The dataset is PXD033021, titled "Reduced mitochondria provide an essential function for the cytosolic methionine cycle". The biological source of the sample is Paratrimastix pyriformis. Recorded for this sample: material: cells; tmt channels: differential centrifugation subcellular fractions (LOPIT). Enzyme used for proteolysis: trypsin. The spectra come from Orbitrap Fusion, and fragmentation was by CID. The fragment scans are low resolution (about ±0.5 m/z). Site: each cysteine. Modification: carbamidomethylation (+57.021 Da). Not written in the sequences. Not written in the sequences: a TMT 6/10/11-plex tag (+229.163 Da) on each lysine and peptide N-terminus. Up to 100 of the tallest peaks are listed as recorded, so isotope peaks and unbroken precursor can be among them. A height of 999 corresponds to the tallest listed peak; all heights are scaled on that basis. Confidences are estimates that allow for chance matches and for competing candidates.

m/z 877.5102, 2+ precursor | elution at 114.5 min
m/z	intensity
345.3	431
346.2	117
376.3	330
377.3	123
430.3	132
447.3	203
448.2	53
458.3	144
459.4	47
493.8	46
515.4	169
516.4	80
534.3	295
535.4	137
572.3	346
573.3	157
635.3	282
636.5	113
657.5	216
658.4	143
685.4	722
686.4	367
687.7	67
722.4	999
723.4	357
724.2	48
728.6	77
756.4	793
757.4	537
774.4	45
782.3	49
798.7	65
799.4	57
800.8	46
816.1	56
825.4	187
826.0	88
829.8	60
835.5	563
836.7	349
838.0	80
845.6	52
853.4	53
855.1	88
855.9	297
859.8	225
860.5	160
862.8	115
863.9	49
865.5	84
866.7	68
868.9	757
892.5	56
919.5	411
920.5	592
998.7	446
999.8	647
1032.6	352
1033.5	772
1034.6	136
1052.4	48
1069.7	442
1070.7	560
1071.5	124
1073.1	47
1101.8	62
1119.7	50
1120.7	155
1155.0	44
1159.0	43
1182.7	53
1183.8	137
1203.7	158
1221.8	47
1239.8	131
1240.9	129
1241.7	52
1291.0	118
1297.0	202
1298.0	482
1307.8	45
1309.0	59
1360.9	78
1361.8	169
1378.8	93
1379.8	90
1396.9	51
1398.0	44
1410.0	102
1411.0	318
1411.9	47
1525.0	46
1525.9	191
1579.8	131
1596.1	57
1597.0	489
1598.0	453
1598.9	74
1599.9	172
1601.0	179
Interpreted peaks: y1 +K (376.3) | y2 +A (447.3) | y3 +S (534.3) | y4 +T (635.3) | y5 +S (722.4) | y6 +I (835.5) | y7 +Y (998.7) | y8 +A (1069.7) | y9 +L (1182.7) | y10 +G (1239.8) | b1 +D (345.3) | b2 +L (458.3) | b3 +G (515.4) | b4 +G (572.3) | b5 +L (685.4) | b6 +A (756.4) | b7 +Y (919.5) | b8 +I (1032.6) | b9 +S (1119.7) | b11 +TS (1307.8) | b12 +A (1378.8) | y10-H2O (1221.8) | a5 (657.5) | a2 or y2-NH3 (430.3) | p-H2O^2 (868.9) | y2 13C (448.2) | b2 13C (459.4) | b4 13C (573.3) | y4 13C (636.5) | b5 13C (686.4) | y5 13C (723.4) | y6 13C (836.7) | y10 13C (1240.9) | b12 13C (1379.8)
Candidates:
- DLGGLAYISTSAK [almost certain, 99%]
Formula: C73[13C]8H134N16[15N]2O24 | Mass error: +1.8 ppm | Explained intensity: 49% | Backbone bonds with an ion: 12 of 12 | Protein match: Ras-related protein Rab-1A (PAPYR_11699, A0ABQ8U363) | Species: Paratrimastix pyriformis | Residues the ladder does not order: none